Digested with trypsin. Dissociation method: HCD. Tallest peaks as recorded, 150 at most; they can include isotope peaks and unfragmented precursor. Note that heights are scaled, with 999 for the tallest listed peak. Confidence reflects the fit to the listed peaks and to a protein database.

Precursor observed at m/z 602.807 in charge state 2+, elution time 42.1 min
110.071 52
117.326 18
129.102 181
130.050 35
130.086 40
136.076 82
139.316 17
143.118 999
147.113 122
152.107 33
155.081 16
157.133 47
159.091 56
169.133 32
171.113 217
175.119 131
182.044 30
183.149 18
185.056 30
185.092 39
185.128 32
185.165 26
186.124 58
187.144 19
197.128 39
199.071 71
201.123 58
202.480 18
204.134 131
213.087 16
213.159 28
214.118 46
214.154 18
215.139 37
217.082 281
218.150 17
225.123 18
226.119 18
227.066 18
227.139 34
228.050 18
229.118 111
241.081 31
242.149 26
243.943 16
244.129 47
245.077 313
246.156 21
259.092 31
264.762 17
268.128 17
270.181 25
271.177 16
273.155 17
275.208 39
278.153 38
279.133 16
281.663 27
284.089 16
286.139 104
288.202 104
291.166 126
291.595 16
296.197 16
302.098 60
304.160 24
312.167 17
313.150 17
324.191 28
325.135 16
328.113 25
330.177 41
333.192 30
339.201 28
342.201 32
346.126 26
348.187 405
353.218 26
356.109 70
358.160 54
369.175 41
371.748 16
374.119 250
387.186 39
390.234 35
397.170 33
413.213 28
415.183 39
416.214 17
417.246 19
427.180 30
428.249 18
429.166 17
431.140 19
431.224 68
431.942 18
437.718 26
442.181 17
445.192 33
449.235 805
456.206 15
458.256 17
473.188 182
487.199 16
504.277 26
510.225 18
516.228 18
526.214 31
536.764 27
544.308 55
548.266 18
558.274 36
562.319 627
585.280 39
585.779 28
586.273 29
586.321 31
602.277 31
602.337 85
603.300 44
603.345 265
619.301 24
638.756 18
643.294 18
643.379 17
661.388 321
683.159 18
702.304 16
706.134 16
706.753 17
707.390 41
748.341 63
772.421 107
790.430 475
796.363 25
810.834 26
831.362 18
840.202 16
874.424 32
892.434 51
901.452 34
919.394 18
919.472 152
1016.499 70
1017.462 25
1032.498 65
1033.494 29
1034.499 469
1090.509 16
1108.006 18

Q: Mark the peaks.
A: a2 = 143.118 | y5 = 449.235 | y6 = 562.319 | y8 = 790.430 | y10 = 1034.499 | y4 = 348.187 | y7 = 661.388 | int(N[+0.9840]E) = 245.077 | int(N[+0.9840]E-CO) = 217.082 | int(N[+0.9840]EE) = 374.119 | b2 = 171.113 | int(N[+0.9840]EEV) = 473.188 | y1-H2O = 129.102 | y9 = 919.472 | y2 = 204.134 | y3 = 291.166 | y1 = 147.113 | int(LN[+0.9840]) = 229.118 | y8-H2O = 772.421 | b3 = 286.139 | int(N[+0.9840]EE-H2O) = 356.109 | y5-H2O = 431.224 | int(LN[+0.9840]-CO) = 201.123 | y2-H2O = 186.124 | y6-H2O = 544.308 | int(LN[+0.9840]E) = 358.160 | y4-H2O = 330.177 | y1-NH3 = 130.086 | a4 = 387.186 | b4 = 415.183 | int(IT-H2O) = 197.128 | int(IT) = 215.139 | b4-H2O = 397.170 | int(EVI) = 342.201 | int(EE) = 259.092 | int(EE-H2O) = 241.081 | b5-H2O = 526.214 | int(VI) = 213.159 | int(EVI-H2O) = 324.191 | y6²⁺ = 281.663 | int(VI-CO) = 185.165 | int(IT-CO) = 187.144 | b6 = 643.294 | int(N[+0.9840]E-H2O) = 227.066 | b3-H2O = 268.128 | y3-H2O = 273.155 | y7-H2O = 643.379

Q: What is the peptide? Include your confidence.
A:
* GLN[+0.9840]EEVITGSGK - very strong, 99%

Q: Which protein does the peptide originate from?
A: Probable ATP-dependent RNA helicase DDX4 (DDX4, Q9NQI0), residues 213 to 224.

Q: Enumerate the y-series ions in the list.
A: y1, y2, y3, y4, y5, y6, y7, y8, y9 and y10.